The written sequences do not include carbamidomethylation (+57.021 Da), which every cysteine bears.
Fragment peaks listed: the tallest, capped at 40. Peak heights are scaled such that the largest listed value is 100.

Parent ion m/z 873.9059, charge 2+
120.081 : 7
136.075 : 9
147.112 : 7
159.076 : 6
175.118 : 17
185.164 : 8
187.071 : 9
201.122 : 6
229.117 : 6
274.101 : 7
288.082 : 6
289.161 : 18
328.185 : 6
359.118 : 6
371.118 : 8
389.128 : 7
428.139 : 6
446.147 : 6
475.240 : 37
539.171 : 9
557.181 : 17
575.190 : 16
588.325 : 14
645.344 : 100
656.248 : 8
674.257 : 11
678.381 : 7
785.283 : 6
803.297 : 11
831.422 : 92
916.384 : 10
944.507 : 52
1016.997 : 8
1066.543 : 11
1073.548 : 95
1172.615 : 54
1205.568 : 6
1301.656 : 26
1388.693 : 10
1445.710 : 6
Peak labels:
175.118: y1
289.161: y2
475.240: y3
588.325: y4
645.344: y5
831.422: y6
944.507: y7
1073.548: y8
1172.615: y9
1301.656: y10
1388.693: y11
1445.710: y12
187.071: b2
359.118: b4
446.147: b5
575.190: b6
674.257: b7
803.297: b8
916.384: b9
428.139: b5-H2O
557.181: b6-H2O
656.248: b7-H2O
785.283: b8-H2O
159.076: a2
274.101: a3
201.122: internal-EV-CO
229.117: internal-EV
288.082: internal-DDG
389.128: internal-DGSE
Matches:
#1 ADDGSEVELWGLWNR: almost certain
Elemental formula: C77H111N21O26
Error: -2.1 ppm
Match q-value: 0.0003
Neutral mass: 1745.797 Da
Residues the ladder does not order: A1-D2

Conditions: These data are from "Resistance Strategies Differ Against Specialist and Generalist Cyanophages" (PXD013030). Conditions of this sample: organism: Synechococcus; treatment: cyanophage infection. Digestion enzyme: trypsin. Run on Q Exactive, fragmented with HCD.